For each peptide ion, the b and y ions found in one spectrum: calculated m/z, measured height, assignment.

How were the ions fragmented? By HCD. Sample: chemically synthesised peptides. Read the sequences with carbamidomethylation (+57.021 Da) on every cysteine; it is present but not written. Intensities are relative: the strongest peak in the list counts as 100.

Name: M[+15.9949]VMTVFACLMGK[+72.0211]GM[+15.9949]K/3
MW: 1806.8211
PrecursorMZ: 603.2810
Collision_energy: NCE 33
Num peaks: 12
147.113 43 y1
247.111 44 b2
351.170 38 y3
370.177 21 y6^2
378.152 16 b3
479.199 28 b4
578.268 26 b5
608.307 100 y5
725.336 35 b6
739.348 94 y6
852.432 32 y7
1069.488 20 b9

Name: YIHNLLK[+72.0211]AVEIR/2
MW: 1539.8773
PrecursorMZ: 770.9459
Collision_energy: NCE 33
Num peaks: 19
175.119 21 y1
277.155 3 b2
288.203 33 y2
414.214 43 b3
417.246 8 y3
516.314 8 y4
528.257 19 b4
587.351 24 y5
632.872 70 y10^2
641.341 15 b5
689.414 4 y11^2
754.425 6 b6
787.467 44 y6
900.551 55 y7
954.541 3 b7
1013.635 54 y8
1025.578 3 b8
1127.678 100 y9
1264.737 28 y10

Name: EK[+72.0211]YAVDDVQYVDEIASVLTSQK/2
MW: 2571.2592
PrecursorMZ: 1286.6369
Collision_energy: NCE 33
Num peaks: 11
147.113 18 y1
330.166 100 b2
362.203 27 y3
463.251 46 y4
493.229 65 b3
576.335 54 y5
762.436 38 y7
833.473 49 y8
1190.626 34 y11
1289.695 29 y12
1452.758 56 y13